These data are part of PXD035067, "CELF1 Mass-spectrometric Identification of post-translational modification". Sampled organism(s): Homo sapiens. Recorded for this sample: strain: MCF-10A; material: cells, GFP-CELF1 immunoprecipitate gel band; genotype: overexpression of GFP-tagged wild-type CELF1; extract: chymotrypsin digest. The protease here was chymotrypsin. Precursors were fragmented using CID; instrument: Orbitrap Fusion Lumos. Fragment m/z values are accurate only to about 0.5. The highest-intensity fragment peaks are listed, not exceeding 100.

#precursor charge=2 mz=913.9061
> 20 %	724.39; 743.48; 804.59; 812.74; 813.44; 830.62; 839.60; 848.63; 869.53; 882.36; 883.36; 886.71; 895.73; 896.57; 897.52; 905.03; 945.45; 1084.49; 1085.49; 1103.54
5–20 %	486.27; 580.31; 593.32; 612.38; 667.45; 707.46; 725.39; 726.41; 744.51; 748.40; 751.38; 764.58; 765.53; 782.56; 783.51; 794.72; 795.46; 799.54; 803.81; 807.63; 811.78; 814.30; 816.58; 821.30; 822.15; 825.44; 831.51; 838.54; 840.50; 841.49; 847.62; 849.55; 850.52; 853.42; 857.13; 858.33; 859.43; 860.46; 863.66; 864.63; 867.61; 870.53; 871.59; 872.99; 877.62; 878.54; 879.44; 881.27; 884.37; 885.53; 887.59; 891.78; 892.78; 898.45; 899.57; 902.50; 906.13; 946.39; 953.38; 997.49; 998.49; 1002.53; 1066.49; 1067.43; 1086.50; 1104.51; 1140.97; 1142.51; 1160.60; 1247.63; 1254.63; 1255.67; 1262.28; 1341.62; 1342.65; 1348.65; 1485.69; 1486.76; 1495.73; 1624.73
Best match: NGGLGSSGLSN(deam)GTGSTM(ox)EAL - 98%
Modified residues: deamidation on N11 and oxidation on M17 | Monoisotopic mass: 1825.8000 Da | Precursor mass error: -1.3 ppm | Explained intensity: 37% | Species: Homo sapiens | Measured neutral mass: 1825.798 Da | Order not shown by the fragments: N1-L4, G5-S6, G8-L9, A19-L20
Ions assigned: y5 580.31; y6 667.45; y7 724.39; y8 825.44; y9 882.36; y10 997.49; y11 1084.49; y13 1254.63; y14 1341.62; y16 1485.69; b6 486.27; b9 743.48; b10 830.62; b11 945.45; b12 1002.53; b13 1103.54; b14 1160.60; b15 1247.63; b16 1348.65; b17 1495.73; b18 1624.73; y11-H2O 1066.49; b8-H2O 612.38; b10-NH3 813.44; b14-H2O 1142.51; precursor-H2O++ 905.03; b9 isotope 744.51; b10-NH3 isotope 814.30; b10 isotope 831.51; y9 isotope 883.36; b11 isotope 946.39; y10 isotope 998.49; b13 isotope 1104.51; y13 isotope 1255.67; y14 isotope 1342.65; y16 isotope 1486.76